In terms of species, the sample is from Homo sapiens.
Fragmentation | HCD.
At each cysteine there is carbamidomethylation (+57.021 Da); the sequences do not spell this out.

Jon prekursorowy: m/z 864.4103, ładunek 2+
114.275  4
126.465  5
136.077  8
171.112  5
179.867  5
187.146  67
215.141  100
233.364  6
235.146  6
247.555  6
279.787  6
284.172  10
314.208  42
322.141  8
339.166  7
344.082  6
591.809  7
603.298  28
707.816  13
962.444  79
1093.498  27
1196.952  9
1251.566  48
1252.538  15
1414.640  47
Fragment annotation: 284.172 = y2 +HK, 603.298 = y5 +GFD, 962.444 = y8 +PFD, 1093.498 = y9 +M, 1251.566 = y11 +GT, 1414.640 = y12 +Y, 707.816 = y12 2+, 215.141 = b2 +TL, 314.208 = b3 +V, 187.146 = a2, 322.141 = YGT internal, 136.077 = Imm-Y
Match: TLVYGTMPFDGFDHK - almost certain
Mods: none; Share of listed intensity explained: 85%; Bond coverage: 7 of 14; Protein match: NUAK family SNF1-like kinase 1 (NUAK1, O60285); Protein positions: 245-259; Organism: Homo sapiens